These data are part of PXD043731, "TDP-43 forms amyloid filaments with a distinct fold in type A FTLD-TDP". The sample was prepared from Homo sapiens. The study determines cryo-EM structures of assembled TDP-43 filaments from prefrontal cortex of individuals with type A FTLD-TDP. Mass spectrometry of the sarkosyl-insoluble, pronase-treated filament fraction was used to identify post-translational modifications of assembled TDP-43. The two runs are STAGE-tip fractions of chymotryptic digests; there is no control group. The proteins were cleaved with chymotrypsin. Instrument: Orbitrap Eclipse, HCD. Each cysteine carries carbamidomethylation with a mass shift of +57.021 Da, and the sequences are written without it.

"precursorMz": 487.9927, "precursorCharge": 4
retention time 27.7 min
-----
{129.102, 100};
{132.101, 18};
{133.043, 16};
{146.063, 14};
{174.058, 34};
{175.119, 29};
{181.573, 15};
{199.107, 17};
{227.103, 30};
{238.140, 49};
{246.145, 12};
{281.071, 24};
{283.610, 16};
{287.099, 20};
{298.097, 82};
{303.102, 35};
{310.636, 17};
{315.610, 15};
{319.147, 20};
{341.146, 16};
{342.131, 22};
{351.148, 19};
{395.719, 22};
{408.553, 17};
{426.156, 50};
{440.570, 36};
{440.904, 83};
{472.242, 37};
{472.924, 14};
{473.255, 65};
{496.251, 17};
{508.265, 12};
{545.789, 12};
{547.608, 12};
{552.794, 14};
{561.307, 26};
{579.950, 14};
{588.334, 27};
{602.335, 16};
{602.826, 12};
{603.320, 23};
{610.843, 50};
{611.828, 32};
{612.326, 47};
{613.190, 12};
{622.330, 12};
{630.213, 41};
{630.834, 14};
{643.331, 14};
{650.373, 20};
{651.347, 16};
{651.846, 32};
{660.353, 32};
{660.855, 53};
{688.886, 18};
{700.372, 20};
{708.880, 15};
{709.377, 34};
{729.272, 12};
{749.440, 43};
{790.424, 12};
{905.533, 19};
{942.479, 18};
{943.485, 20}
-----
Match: CHQM[Oxidation]GVVHRDLKPENL
Confidence in the match: 99%
Molecular formula: C81H133N27O25S2
Theoretical neutral mass: 1947.9407 Da
Intensity explained: 26%
Bond coverage: 9 of 15
Precursor neutral mass: 1947.942 Da
Termini: one end was not made by the enzyme
Order not fixed by the main ion series: C1-H2, H8-K12, P13-E14
Labelled peaks: 132.10: y1, 246.15: y2, 472.24: y4, 561.31: y9(2+), 610.84: y10(2+), 688.89: y12(2+), 298.10: b2, 426.16: b3, 287.10: b4(2+), 630.21: b5, 315.61: b5(2+), 552.79: y9-NH3(2+), 613.19: b5-NH3, 133.04: a1, 341.15: int PEN, 508.27: int VHRD